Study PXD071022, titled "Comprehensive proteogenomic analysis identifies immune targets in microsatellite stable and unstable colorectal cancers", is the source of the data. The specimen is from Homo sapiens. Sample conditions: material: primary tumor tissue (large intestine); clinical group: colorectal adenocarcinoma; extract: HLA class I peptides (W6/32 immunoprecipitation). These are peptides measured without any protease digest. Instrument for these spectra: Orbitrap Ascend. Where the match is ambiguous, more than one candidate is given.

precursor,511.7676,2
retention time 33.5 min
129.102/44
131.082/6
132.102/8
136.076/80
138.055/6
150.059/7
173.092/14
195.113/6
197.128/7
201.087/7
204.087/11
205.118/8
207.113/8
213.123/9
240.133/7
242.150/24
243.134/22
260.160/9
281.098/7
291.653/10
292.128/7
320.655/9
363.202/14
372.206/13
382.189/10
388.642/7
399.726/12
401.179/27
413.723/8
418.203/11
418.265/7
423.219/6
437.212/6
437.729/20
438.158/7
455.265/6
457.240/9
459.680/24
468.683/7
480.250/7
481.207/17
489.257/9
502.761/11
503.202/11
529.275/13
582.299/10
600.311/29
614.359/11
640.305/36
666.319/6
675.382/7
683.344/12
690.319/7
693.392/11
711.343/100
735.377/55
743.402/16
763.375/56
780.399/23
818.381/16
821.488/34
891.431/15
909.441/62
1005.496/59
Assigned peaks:
y1: 132.102
y2: 260.160
y3: 423.219
b3: 401.179
b4: 529.275
b5: 600.311
b6: 763.375
b6++: 382.189
b7: 891.431
y2-H2O: 242.150
y2-NH3: 243.134
b5-H2O: 582.299
b5-H2O++: 291.653
b7-H2O++: 437.212
a6: 735.377
precursor-H2O++: 502.761
int. KAY: 363.202
Y immonium: 136.076
Proposed sequence: REDKAYQL (0.99)
Modified residues: none
Formula: C44H71N13O15
Calculated monoisotopic mass: 1021.5193 Da
Mass error: +1.4 ppm
Matched intensity: 35%
Bonds covered: 5 of 7
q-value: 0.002
From protein: Afadin (AFDN, P55196)
Position in protein: 1280-1287
Taxon: Homo sapiens
Precursor neutral mass: 1021.521 Da
Stretches of unproven order: R1-D3